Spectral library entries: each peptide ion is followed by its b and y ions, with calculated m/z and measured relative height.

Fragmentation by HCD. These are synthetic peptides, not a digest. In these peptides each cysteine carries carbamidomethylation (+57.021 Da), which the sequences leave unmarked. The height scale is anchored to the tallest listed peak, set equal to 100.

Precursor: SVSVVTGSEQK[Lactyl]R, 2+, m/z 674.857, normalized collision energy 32
175.119|100 y1
187.108|36 b2
274.140|16 b3
373.208|12 b4
375.235|2 y2
388.698|1 y6 2+
439.222|3 y7 2+
472.277|3 b5
488.757|3 y8 2+
503.294|5 y3
538.291|1 y9 2+
573.324|3 b6
581.807|1 y10 2+
630.346|1 b7
632.336|8 y4
719.368|8 y5
776.390|37 y6
877.437|63 y7
976.506|46 y8
1075.574|3 y9
1162.606|14 y10

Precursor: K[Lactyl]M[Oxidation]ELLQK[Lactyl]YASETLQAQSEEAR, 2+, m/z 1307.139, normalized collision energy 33
175.119|58 y1
246.156|32 y2
348.159|60 b2
375.199|15 y3
477.201|100 b3
504.241|13 y4
590.285|56 b4
591.273|51 y5
703.370|27 b5
719.332|27 y6
790.369|48 y7
831.428|19 b6
918.428|37 y8
1031.512|42 y9
1132.559|69 y10
1133.563|22 y19 2+
1261.602|31 y11
1348.634|92 y12
1419.671|100 y13
1582.734|79 y14
1782.850|39 y15
1910.909|27 y16

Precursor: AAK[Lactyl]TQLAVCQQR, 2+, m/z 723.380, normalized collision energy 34
143.081|9 b2
175.119|16 y1
303.178|12 y2
343.198|100 b3
431.236|15 y3
444.245|16 b4
572.304|6 b5
685.388|7 b6
756.425|4 b7
855.493|2 b8

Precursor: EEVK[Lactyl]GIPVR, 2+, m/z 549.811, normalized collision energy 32
175.119|28 y1
259.092|29 b2
271.176|1 y5 2+
274.187|1 y2
358.161|5 b3
364.695|1 b6 2+
371.235|75 y6 2+
371.240|75 y3
420.769|9 y7 2+
484.324|7 y4
541.346|100 y5
558.277|1 b4
615.298|2 b5
728.383|2 b6
741.462|44 y6
840.530|19 y7
969.573|1 y8

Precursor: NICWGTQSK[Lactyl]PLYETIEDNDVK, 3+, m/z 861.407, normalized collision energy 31
147.113|81 y1
228.134|62 b2
246.181|32 y2
361.208|3 y3
467.230|5 y8 2+
475.251|58 y4
590.278|41 y5
613.283|18 y10 2+
631.266|21 b5
718.351|30 y12 2+
719.321|55 y6
732.313|4 b6
818.409|16 y13 2+
832.405|47 y7
861.925|100 y14 2+
875.909|4 b14 2+
933.452|53 y8
976.478|28 y16 2+
1054.486|23 b17 2+
1062.495|30 y9
1111.507|7 b18 2+
1147.520|2 b9
1169.021|7 b19 2+
1225.558|57 y10
1338.642|3 y11
1435.695|67 y12
1649.763|2 b13

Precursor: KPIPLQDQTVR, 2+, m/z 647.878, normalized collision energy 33
175.119|13 y1
226.155|8 b2
339.239|28 b3
375.235|1 y3
478.762|16 y8 2+
503.294|10 y4
535.304|2 y9 2+
583.830|2 y10 2+
618.321|3 y5
746.379|5 y6
792.461|3 b7
859.463|6 y7
956.516|100 y8
1069.600|14 y9
1166.653|22 y10

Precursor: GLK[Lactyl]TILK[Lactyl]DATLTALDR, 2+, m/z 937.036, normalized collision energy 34
171.113|11 b2
175.119|52 y1
290.146|10 y2
371.229|58 b3
403.230|8 y3
472.277|22 b4
474.267|15 y4
575.315|22 y5
585.361|5 b5
593.340|3 b10 2+
688.399|15 y6
698.445|3 b6
789.446|24 y7
860.484|58 y8
975.511|81 y9
1175.627|86 y10
1288.711|100 y11
1401.795|38 y12
1502.842|45 y13
1702.958|2 y14

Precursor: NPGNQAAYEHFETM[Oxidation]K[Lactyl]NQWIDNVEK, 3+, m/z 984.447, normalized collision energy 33
147.113|44 y1
212.103|100 b2
269.124|41 b3
276.155|43 y2
359.193|9 y6 2+
375.224|23 y3
383.167|31 b4
489.267|77 y4
511.226|13 b5
604.294|93 y5
717.378|83 y6
816.363|9 b8
903.457|69 y7
903.891|12 b15 2+
1003.967|12 y15 2+
1031.516|25 y8
1145.559|48 y9
1185.539|40 y18 2+
1221.057|12 y19 2+
1345.675|30 y10

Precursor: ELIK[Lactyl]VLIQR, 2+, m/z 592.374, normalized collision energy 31
175.119|30 y1
243.134|48 b2
303.178|25 y2
356.218|6 b3
414.769|10 y6 2+
416.262|39 y3
471.311|14 y7 2+
527.853|1 y8 2+
529.346|70 y4
556.334|7 b4
628.414|100 y5
655.403|3 b5
768.487|2 b6
828.530|79 y6
941.614|39 y7

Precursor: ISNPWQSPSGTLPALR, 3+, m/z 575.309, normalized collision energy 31
175.119|100 y1
201.123|73 b2
228.650|19 y4 2+
288.203|3 y2
315.166|10 b3
359.240|4 y3
456.293|99 y4
499.785|5 y10 2+
569.377|15 y5
598.298|1 b5
726.357|3 b6
727.446|18 y7
762.402|2 y14 2+
813.389|2 b7
814.478|24 y8
911.531|19 y9
998.563|6 y10
1126.621|2 y11
1312.701|1 y12

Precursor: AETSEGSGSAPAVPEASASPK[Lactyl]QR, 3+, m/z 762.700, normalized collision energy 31
175.119|53 y1
201.087|22 b2
300.677|7 y4 2+
303.178|9 y2
344.193|18 y5 2+
389.167|8 b4
518.209|5 b5
523.267|5 y9 2+
571.794|90 y10 2+
600.346|39 y4
621.328|6 y11 2+
687.378|51 y5
705.373|6 y13 2+
719.284|5 b8
758.416|15 y6
806.316|4 b9
845.448|48 y7
877.353|7 b10
916.485|100 y8
974.406|6 b11
992.461|8 b21 2+
1045.443|9 b12
1045.527|25 y9
1142.580|69 y10
1144.512|9 b13
1241.648|2 y11

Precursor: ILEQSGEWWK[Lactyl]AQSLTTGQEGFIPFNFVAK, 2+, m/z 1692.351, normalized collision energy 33
147.113|5 y1
218.150|7 y2
317.218|5 y3
464.287|12 y4
578.330|11 y5
822.451|100 y7
935.535|12 y8
943.452|8 b8
1129.531|7 b9
1139.625|10 y10
1453.747|7 y13

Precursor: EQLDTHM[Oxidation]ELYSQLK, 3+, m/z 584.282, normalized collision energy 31
147.113|100 y1
258.108|33 b2
260.197|27 y2
371.193|11 b3
388.255|13 y3
436.184|12 b7 2+
440.742|12 y7 2+
475.287|29 y4
582.790|35 y9 2+
633.313|40 y10 2+
638.351|73 y5
690.827|50 y11 2+
746.325|16 b12 2+
747.369|45 y12 2+
751.435|12 y6
880.477|33 y7
1000.404|5 b8
1027.513|12 y8
1164.572|1 y9

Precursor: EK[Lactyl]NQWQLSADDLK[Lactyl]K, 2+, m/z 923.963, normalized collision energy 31
147.113|82 y1
330.166|55 b2
347.229|72 y2
444.209|28 b3
460.313|24 y3
572.267|19 b4
575.340|36 y4
690.367|33 y5
758.347|19 b5
759.383|16 y12 2+
761.404|54 y6
848.436|100 y7
886.405|11 b6
961.520|81 y8
999.489|10 b7
1086.521|1 b8
1089.579|36 y9
1157.559|1 b9
1275.658|32 y10
1403.717|4 y11
1517.759|11 y12